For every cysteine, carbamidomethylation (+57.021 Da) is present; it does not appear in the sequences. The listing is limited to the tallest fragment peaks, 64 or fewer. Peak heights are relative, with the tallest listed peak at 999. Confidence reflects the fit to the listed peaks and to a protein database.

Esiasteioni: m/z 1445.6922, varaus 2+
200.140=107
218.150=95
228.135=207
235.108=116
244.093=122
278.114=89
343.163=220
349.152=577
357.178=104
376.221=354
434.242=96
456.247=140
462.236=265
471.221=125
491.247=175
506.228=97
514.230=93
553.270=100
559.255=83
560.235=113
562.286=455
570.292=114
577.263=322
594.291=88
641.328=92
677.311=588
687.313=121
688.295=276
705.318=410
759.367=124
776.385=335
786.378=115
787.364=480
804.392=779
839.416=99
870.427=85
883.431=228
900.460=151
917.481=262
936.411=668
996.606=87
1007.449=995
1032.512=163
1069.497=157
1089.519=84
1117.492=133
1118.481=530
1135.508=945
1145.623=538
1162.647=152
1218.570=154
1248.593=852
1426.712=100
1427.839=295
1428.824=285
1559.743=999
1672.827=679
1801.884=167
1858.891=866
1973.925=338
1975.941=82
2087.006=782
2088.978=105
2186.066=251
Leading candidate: AYNLDQVLDGELDPVIQACVDADSAAK - 99%
Modified residues: only the fixed ones | Chemical formula: C123H196N32O46S | Bond coverage: 21 of 26 | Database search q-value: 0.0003 | Source protein: Peptide chain release factor 1 (prfA, A0ABY3YZS3) | Position in protein: 328-354 | Protein's organism: Streptomyces rimosus | Neutral mass: 2889.370 Da | Order not shown by the fragments: A1-Y2, D13-V15, S24-A25, A26-K27
Annotated peaks: 1559.743 = y15; 1007.449 = y10; 1135.508 = y11; 1858.891 = y18; 1248.593 = y12; 2087.006 = y20; 804.392 = b7; 1672.827 = y16; 936.411 = y9; 677.311 = y7; 349.152 = b3; 1118.481 = y11-17; 787.364 = b7-17; 562.286 = y6; 705.318 = b6; 376.221 = y4; 1973.925 = y19; 776.385 = y8; 577.263 = b5; 688.295 = b6-17; 462.236 = b4; 917.481 = b8; 2186.066 = y21; 343.163 = internal NLD; 228.135 = internal NL; 491.247 = y5; 1801.884 = y17; 1032.512 = b9; 1218.570 = b11; 456.247 = internal LDQV; 1117.492 = y11-18; 471.221 = internal NLDQ; 244.093 = internal DQ; 687.313 = b6-18; 235.108 = b2; 786.378 = b7-18; 560.235 = b5-17; 200.140 = y2-18; 357.178 = internal LDQ; 1426.712 = y14-18; 506.228 = internal YNLD; 434.242 = a4; 218.150 = y2; 278.114 = internal YN; 1089.519 = b10; 559.255 = b5-18

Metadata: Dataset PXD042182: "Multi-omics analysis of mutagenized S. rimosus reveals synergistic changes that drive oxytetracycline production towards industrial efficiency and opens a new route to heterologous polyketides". The origin of the sample is Streptomyces rimosus subsp. rimosus. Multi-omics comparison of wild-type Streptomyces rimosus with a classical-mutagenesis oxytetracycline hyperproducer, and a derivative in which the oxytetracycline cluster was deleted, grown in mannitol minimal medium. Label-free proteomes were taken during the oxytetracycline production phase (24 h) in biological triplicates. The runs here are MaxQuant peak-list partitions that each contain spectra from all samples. The sample: material: cells. Protein cleavage by trypsin. Instrument of acquisition: Q Exactive HF. Note that fragments of known charge are reported as if singly charged.